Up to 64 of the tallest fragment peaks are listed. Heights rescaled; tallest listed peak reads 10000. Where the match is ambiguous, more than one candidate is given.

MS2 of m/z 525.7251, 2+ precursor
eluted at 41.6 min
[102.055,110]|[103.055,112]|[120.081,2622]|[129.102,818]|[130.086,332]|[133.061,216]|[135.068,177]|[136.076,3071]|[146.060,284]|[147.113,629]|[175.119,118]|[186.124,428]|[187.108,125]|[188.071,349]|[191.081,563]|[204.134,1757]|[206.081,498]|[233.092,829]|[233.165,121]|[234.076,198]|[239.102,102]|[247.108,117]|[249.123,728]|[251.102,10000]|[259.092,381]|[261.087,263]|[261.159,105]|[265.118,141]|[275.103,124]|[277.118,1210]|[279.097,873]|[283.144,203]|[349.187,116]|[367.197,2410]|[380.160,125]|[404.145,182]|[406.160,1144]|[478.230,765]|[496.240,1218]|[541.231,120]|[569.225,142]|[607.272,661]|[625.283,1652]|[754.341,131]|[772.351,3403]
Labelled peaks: 147.113 y1 +K | 204.134 y2 +G | 367.197 y3 +Y | 496.240 y4 +E | 625.283 y5 +E | 772.351 y6 +F | 279.097 b2 +DY | 129.102 y1-H2O | 130.086 y1-NH3 | 186.124 y2-H2O | 187.108 y2-NH3 | 349.187 y3-H2O | 478.230 y4-H2O | 607.272 y5-H2O | 754.341 y6-H2O | 261.087 b2-H2O | 251.102 a2 | 249.123 internal FE-CO | 259.092 internal EE | 277.118 internal FE | 406.160 internal FEE | 569.225 internal YFEE | 102.055 imm. E | 120.081 imm. F | 136.076 imm. Y
Candidate: DYFEEYGK
Confidence: 99%
Mods: none | Chemical formula: C49H63N9O17 | Intensity explained: 88% | Bond coverage: 6 of 7 | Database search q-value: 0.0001 | Protein: Heterogeneous nuclear ribonucleoproteins A2/B1 (HNRNPA2B1, P22626) | Protein positions: 130-137 | Protein's organism: Homo sapiens | Observed mass: 1049.436 Da

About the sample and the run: The biological source of the sample is Homo sapiens. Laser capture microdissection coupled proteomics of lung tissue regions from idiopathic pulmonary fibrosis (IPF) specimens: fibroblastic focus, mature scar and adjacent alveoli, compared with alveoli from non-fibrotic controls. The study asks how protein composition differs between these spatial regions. Digested with trypsin. Acquisition details: instrument Q Exactive HF, fragmentation HCD.